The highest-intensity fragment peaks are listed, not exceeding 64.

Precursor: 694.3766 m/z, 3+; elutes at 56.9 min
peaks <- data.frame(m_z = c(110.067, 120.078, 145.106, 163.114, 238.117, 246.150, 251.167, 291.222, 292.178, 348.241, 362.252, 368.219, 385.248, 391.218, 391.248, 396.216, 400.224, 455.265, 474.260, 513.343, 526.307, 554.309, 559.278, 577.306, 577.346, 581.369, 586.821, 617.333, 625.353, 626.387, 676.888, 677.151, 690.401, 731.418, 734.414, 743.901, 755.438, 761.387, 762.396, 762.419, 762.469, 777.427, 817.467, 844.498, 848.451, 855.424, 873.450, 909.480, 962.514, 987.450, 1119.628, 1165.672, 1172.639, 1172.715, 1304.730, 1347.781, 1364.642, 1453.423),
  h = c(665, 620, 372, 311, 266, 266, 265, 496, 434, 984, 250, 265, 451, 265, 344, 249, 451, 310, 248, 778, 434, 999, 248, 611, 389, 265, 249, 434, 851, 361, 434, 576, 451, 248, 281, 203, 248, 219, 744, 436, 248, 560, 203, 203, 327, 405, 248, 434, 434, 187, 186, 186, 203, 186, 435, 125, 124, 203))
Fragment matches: [(348.241, "y2 +GK[iTRAQ4plex]"), (577.306, "y5 +GGD"), (690.401, "y6 +I"), (777.427, "y7 +S"), (848.451, "y8 +A"), (962.514, "y9 +N"), (1172.639, "y11 +PI"), (586.821, "y11^2+"), (292.178, "b1 +[iTRAQ4plex]-F"), (391.248, "b2 +V"), (554.309, "b3 +Y"), (625.353, "b4 +A"), (762.396, "b5 +H"), (909.480, "b6 +F"), (1119.628, "b8 +PI"), (617.333, "b9^2+ +N"), (743.901, "b12-H2O^2+"), (526.307, "a3"), (734.414, "a5"), (120.078, "immonium F")]
Peptide candidates:
  [iTRAQ4plex]-FVYAHFPINASIGGDGK[iTRAQ4plex] | near certain, 99%
Modifications: an iTRAQ 4-plex tag on the N-terminus and an iTRAQ 4-plex tag on K17
Bond coverage: 12 of 16
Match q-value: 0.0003
Measured neutral mass: 2080.108 Da

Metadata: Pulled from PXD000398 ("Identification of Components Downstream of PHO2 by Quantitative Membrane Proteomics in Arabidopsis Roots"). Sampled organism(s): Arabidopsis thaliana. Sample conditions: material: root; fraction: SCX fraction 48. Proteolysis was carried out with trypsin. The experiment used TripleTOF 5600 as its mass spectrometer.